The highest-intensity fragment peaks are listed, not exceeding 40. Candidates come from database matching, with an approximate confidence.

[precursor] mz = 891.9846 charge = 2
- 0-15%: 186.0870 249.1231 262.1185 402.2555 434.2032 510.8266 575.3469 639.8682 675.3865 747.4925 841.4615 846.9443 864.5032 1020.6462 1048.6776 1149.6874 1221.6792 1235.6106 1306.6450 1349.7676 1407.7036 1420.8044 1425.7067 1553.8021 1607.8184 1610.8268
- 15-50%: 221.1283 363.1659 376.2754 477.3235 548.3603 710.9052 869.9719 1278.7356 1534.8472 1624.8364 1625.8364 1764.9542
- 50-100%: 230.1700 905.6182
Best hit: TFNAAEEDK[TMT6plex]ATK[TMT6plex]
Posterior probability: 99%
Other possibilities: none found
Elemental formula: C72[13C]8H129N17[15N]2O26
Precursor error: -1.1 ppm
Matched intensity: 74%
Stretches of unproven order: none
Assignments:
905.62,y4
230.17,intact tag
1534.85,y10
221.13,a2
376.28,y1
548.36,y3
710.91,y9²⁺
477.32,y2
1278.74,y7
363.17,b3
1349.77,y8
575.35,y6²⁺
675.39,y8²⁺
249.12,b2
1149.69,y6
1235.61,b9
841.46,y11²⁺
639.87,y7²⁺
1020.65,y5
1306.65,b10
434.20,b4
1420.80,y9
1407.70,b11
186.09,internal NA
262.12,internal FN

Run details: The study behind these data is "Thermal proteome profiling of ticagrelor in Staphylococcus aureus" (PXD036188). Sample: Staphylococcus aureus. Recorded for this sample: tmt mix: ticagrelor doses and temperatures (2D thermal proteome profiling). Peptides were produced with trypsin as the protease. The mass spectrometer was Q Exactive.